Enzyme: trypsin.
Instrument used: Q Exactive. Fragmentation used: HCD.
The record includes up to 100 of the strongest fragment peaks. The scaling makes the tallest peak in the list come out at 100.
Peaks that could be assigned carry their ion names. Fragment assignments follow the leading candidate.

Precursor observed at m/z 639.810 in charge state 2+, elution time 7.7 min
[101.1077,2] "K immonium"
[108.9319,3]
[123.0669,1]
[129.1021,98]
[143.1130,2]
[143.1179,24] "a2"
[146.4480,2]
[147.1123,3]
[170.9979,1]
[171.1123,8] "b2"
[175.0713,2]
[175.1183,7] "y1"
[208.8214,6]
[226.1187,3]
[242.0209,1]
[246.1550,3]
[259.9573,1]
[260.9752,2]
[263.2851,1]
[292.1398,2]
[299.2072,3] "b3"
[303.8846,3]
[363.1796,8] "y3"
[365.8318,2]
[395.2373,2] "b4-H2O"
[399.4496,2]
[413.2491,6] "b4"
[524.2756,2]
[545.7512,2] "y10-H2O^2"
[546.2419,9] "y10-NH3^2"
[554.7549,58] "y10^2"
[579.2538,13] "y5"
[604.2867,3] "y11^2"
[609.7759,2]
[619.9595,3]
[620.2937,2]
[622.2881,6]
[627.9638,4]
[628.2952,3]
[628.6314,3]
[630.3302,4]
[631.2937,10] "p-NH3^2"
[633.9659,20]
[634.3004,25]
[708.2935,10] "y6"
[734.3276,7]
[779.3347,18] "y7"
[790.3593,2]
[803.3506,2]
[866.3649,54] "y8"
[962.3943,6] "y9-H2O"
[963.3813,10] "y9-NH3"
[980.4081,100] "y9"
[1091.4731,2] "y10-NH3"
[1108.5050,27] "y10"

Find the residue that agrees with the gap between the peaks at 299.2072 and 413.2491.
Taking the difference yields 114.0419, in agreement with asparagine (N), residue mass 114.0429.

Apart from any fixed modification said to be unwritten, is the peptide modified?
No, nothing to report.

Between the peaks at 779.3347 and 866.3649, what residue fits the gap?
The observed gap, 87.0302, agrees with the residue mass of serine (S), 87.0320.

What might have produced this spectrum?
AVKNSAESEGMR
Reliability: 99%
Could also be: none

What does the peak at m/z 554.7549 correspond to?
Assignment for m/z 554.7549: y10^2, i.e. the last 10 residues (KNSAESEGMR), charge 2+.

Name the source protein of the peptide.
Xaa-Pro aminopeptidase 1 (XPNPEP1, Q9NQW7), residues 320 to 331.

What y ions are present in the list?
y1, y3, y5, y6, y7, y8, y9, y10 and y11.